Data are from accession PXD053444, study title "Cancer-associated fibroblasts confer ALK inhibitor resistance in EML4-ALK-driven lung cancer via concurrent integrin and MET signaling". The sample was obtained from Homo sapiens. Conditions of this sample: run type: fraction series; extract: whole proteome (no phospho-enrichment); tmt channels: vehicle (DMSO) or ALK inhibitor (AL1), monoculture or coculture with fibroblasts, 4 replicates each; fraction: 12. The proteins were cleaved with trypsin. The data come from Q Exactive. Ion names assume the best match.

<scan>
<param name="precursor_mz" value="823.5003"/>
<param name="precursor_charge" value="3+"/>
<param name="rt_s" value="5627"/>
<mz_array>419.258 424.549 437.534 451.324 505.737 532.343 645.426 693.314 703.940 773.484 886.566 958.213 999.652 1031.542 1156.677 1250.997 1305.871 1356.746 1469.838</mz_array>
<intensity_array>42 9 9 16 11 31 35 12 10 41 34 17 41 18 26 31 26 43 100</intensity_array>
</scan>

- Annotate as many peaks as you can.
  451.324 y1 +K(tmtpro) | 1356.746 y9 | 1469.838 y10 +I | 419.258 b1 +(tmtpro)-N | 532.343 b2 +I | 645.426 b3 +I | 773.484 b4 +Q | 886.566 b5 +L | 999.652 b6 +I

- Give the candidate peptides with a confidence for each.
  (tmtpro)-NIIQLIINAYNSIRSK(tmtpro) (confidence 0.99)

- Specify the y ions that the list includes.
  y1, y9 and y10.